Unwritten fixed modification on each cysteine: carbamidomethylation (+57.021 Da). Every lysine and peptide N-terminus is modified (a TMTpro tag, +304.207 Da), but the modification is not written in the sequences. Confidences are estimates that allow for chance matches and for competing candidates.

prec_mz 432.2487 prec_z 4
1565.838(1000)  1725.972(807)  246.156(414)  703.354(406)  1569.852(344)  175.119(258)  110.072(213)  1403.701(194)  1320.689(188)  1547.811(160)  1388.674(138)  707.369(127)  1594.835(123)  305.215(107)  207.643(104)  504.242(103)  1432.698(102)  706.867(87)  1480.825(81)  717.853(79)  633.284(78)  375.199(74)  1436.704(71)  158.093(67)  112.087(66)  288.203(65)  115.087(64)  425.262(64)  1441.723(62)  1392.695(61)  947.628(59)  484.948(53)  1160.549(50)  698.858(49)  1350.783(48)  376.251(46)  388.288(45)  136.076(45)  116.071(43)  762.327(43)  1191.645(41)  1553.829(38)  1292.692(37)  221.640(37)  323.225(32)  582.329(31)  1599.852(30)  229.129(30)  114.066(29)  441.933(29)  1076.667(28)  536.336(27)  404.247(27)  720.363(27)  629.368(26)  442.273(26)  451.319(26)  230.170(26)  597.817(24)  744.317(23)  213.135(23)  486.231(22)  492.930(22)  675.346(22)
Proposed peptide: ARKEEEEAR - high
Mods: only the fixed ones | Chemical formula: C60[13C]14H126N18[15N]4O24 | Monoisotopic mass: 1724.9666 Da | Mass error: -0.5 ppm | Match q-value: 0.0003 | Protein match: Troponin T, cardiac muscle isoform X1 (TNNT2, A0A9F2N9I6) | Position in protein: 143-151 | Protein's organism: Python bivittatus | Order not shown by the fragments: none
Peaks accounted for:
112.09 imm R-17
158.09 y1-17
175.12 y1
229.13 y2-17
246.16 y2
305.22 intact tag
375.20 y3
376.25 b1
486.23 y4-18
504.24 y4
597.82 y7^2
633.28 y5
744.32 y6-18
762.33 y6
947.63 b3-17
1076.67 b4-17
1480.83 b7
1725.97 p

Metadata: The sample originates from Python bivittatus. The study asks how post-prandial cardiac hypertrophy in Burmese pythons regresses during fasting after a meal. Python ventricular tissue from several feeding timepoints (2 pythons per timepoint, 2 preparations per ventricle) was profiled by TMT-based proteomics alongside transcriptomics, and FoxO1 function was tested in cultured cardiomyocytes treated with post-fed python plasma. Sample details: material: heart ventricle tissue; mixed: pooled feeding timepoints (TMT multiplex). Protease for the digest: trypsin. Recorded on Q Exactive HF-X. Fragment m/z values are singly charged equivalents where a charge could be assigned, and as recorded otherwise.